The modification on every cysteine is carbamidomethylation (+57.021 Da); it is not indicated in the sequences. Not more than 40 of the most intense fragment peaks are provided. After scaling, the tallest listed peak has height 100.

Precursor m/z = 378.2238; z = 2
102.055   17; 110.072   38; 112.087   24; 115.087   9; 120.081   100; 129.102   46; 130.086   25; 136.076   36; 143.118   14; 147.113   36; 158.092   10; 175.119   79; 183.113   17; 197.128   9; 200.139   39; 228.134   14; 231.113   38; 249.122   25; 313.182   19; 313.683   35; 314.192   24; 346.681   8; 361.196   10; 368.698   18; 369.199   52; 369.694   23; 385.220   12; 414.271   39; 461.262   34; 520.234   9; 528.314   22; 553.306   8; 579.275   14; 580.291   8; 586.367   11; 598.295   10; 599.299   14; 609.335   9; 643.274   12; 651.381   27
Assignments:
129.10 → y1-H2O
130.09 → y1-NH3
147.11 → y1
200.14 → a2
228.13 → b2
414.27 → y4
528.31 → y5
609.34 → b6
Top hit: NLNPGLK
Confidence: strong
Runners-up: none in contention
Mods: none
Formula: C33H58N10O10
Calculated mass: 754.4337 Da
Intensity explained: 23%
Backbone bonds with an ion: 3 of 6
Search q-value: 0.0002
Species: Mus musculus

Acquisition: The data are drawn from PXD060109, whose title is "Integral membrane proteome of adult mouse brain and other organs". Sample origin: Mus musculus. Recorded for this sample: genotype: wild type; material: forebrain; extract: integral membrane fraction (carbonate-extracted); time: adult. The digestion used trypsin.